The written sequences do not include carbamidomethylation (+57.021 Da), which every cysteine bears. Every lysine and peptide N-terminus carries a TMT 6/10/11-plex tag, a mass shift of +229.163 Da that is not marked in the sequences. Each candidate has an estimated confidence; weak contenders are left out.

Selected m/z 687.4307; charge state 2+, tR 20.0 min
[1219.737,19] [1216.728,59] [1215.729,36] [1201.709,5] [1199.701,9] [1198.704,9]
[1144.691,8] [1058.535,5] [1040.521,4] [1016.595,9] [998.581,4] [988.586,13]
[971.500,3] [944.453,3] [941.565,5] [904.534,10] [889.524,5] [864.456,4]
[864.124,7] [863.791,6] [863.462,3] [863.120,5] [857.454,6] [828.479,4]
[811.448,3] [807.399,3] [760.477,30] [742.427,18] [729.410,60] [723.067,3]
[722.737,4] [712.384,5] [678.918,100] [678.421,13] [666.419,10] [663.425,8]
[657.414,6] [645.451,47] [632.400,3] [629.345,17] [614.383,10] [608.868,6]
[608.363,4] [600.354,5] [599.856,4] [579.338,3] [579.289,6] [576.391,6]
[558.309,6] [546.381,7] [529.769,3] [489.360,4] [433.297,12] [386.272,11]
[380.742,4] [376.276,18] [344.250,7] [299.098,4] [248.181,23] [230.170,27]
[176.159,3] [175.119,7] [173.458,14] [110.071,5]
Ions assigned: 376.276 -> y1, 433.297 -> y2, 546.381 -> y3, 645.451 -> y4, 760.477 -> y5, 380.742 -> y5^2+, 889.524 -> y6, 988.586 -> y7, 386.272 -> b1, 614.383 -> b3, 729.410 -> b4, 828.479 -> b5, 941.565 -> b6, 998.581 -> b7, 712.384 -> b4-NH3, 811.448 -> b5-NH3, 678.421 -> precursor-H2O^2+, 678.918 -> precursor-NH3^2+, 230.170 -> whole tag
Possible sequences:
  RVEDVLGK - firm, 99%
Precursor mass error: +1.8 ppm
Explained intensity: 49%
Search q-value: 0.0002
Protein match: Cytoplasmic dynein 1 heavy chain 1 (DYNC1H1, Q14204)
Species: Homo sapiens
Observed mass: 1372.847 Da
Residues the ladder does not order: none

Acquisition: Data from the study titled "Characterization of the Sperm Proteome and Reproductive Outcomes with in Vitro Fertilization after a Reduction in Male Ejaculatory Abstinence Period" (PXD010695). The sample was prepared from Homo sapiens. Conditions of this sample: material: sperm from semen; clinical group: normal. Enzyme used for proteolysis: trypsin. Mass spectrometer Orbitrap Fusion, fragmentation HCD.